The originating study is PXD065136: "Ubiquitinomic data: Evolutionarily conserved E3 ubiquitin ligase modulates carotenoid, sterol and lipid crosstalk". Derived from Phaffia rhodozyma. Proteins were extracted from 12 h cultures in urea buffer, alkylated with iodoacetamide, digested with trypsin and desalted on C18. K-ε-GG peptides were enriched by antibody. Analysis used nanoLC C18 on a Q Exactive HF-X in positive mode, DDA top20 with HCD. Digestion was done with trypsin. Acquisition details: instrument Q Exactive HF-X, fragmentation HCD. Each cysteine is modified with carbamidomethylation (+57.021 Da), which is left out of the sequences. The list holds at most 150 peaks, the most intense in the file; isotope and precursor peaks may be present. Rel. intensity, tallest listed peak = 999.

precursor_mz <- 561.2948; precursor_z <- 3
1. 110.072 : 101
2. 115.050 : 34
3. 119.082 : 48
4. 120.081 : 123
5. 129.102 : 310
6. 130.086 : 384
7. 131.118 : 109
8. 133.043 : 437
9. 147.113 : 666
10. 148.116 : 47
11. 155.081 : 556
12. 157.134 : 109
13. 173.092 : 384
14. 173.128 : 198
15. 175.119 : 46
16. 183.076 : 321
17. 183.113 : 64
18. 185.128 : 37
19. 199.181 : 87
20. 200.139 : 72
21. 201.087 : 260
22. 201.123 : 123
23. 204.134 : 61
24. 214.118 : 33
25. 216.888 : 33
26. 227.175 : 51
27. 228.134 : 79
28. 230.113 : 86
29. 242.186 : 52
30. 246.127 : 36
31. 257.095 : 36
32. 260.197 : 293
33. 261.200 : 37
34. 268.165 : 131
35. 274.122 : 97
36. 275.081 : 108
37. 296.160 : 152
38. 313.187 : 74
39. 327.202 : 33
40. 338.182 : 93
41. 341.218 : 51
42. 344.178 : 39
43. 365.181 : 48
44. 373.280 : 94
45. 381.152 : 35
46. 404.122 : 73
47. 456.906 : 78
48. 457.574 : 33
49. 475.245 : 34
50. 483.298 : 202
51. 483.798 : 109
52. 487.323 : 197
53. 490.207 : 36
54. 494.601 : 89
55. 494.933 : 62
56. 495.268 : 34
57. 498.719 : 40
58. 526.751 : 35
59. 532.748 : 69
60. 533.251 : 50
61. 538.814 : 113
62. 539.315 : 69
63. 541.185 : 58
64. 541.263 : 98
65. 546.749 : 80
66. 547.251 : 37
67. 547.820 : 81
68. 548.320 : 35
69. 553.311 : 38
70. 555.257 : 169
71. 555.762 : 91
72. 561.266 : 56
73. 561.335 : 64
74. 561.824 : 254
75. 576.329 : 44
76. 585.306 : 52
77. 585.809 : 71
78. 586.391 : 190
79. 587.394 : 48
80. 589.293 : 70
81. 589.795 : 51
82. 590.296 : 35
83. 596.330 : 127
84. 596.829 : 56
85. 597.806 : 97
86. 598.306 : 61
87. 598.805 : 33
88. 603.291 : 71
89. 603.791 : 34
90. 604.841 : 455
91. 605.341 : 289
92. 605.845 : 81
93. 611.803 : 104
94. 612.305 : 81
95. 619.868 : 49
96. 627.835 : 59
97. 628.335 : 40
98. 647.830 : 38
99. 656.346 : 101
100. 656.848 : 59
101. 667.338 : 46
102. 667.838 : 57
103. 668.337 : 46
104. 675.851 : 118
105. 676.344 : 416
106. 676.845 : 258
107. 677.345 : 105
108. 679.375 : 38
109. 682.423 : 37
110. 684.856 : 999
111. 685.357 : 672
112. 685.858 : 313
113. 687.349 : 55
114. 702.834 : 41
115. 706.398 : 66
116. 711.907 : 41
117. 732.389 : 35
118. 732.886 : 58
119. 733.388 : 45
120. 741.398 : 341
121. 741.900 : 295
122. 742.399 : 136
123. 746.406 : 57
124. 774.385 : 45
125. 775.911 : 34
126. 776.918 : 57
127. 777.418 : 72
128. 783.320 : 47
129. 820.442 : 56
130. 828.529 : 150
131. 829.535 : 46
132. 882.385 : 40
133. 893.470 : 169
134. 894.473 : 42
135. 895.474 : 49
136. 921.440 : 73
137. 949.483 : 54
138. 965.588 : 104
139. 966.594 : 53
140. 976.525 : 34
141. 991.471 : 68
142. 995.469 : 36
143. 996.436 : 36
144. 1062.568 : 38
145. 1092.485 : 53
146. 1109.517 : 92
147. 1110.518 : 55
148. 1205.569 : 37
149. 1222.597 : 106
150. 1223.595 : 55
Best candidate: EALCNEHK(+114.04)VNLIK 99%
Mass error: +0.5 ppm
Cleavages seen: 12 of 12
Neutral mass: 1680.863 Da
Termini: one end was not made by the enzyme
Stretches of unproven order: none
Peak annotations: 110.072 = imm. H; 129.102 = y_1-18; 130.086 = y_1-17; 133.043 = imm. C(cam); 147.113 = y_1; 148.116 = y_1 isotope; 157.134 = int AL-28; 173.092 = a_2; 183.076 = b_2-18; 185.128 = int AL; 199.181 = int LI-28; 200.139 = int NL-28; 201.087 = b_2; 214.118 = int VN; 227.175 = int LI; 228.134 = int NL; 242.186 = y_2-18; 246.127 = int LC-28; 260.197 = y_2; 261.200 = y_2 isotope; 274.122 = int LC; 275.081 = int CN; 296.160 = b_3-18; 327.202 = int VNL; 341.218 = int NLI; 373.280 = y_3; 381.152 = int NEH; 404.122 = int CNE; 456.906 = y_10^3; 483.298 = y_7^2; 483.798 = y_7^2 isotope; 487.323 = y_4; 494.601 = y_11^3; 494.933 = y_11^3 isotope; 495.268 = y_11^3 2nd isotope; 538.814 = y_8-18^2; 539.315 = y_8-18^2 isotope; 541.185 = int CNEH; 547.820 = y_8^2; 548.320 = y_8^2 isotope; 586.391 = y_5; 587.394 = y_5 isotope; 596.330 = y_9-17^2; 596.829 = y_9-17^2 isotope; 604.841 = y_9^2; 605.341 = y_9^2 isotope; 605.845 = y_9^2 2nd isotope; 675.851 = y_10-18^2; 676.344 = y_10-17^2; 676.845 = y_10-17^2 isotope; 677.345 = y_10-17^2 2nd isotope; 684.856 = y_10^2; 685.357 = y_10^2 isotope; 685.858 = y_10^2 2nd isotope; 702.834 = b_11-18^2; 732.389 = y_11-18^2; 732.886 = y_11-17^2; 733.388 = y_11-17^2 isotope; 741.398 = y_11^2; 741.900 = y_11^2 isotope; 742.399 = y_11^2 2nd isotope; 776.918 = y_12^2; 777.418 = y_12^2 isotope; 828.529 = y_6; 829.535 = y_6 isotope; 965.588 = y_7; 966.594 = y_7 isotope